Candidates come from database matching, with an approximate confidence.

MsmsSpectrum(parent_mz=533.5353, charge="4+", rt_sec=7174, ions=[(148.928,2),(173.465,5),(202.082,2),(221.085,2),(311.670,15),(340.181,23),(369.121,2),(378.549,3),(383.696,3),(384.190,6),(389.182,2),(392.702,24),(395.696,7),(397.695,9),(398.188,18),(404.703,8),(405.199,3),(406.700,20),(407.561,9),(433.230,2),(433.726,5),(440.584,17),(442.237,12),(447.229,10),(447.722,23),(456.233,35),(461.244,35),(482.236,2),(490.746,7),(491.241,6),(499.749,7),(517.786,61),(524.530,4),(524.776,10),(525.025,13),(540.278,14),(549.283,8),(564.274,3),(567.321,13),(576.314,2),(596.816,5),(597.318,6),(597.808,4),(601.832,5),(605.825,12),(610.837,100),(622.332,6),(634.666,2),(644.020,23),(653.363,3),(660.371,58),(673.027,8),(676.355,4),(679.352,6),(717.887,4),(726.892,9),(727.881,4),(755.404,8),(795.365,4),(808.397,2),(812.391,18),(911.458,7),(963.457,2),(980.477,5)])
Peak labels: 622.33: y6; 311.67: y6++; 679.35: y7 +G; 340.18: y7++; 808.40: y8 +E; 404.70: y8++; 461.24: y9++ +L; 517.79: y10++ +L; 567.32: y11++ +V; 378.55: y11+++; 610.84: y12++ +S; 407.56: y12+++; 660.37: y13++ +V; 440.58: y13+++; 644.02: y18+++; 673.03: y19+++ +S; 202.08: b2 +NS; 812.39: b7; 406.70: b7++; 911.46: b8 +V; 456.23: b8++; 499.75: b9++ +S; 549.28: b10++ +V; 605.83: b11++ +L; 726.89: b13++ +LE; 755.40: b14++ +G; 395.70: y8-H2O++; 601.83: y12-H2O++; 795.37: b7-NH3; 397.70: b7-H2O++; 398.19: b7-NH3++; 447.23: b8-H2O++; 447.72: b8-NH3++; 980.48: b9-H2O; 490.75: b9-H2O++; 491.24: b9-NH3++; 540.28: b10-H2O++; 596.82: b11-H2O++; 597.32: b11-NH3++; 653.36: b12-H2O++; 717.89: b13-H2O++
Match: NSDRT[Formyl]PLVSVLLEGPPHSGK, tentative, 60%; else NS[Formyl]DRTPLVSVLLEGPPHSGK, speculative, 25%; else something unlisted, speculative, 15%
Protein match: Vesicle-fusing ATPase (Nsf, P46460)

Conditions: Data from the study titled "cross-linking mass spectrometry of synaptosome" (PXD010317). The sample is from Mus musculus. Recorded for this sample: run type: fraction series; strain: C57BL/6; material: cerebellum; extract: synaptosome fraction; treatment: DSSO cross-linking; fraction: SCX fraction 18. The digestion used trypsin. The measurements used LTQ Orbitrap Elite as the mass spectrometer and CID for fragmentation.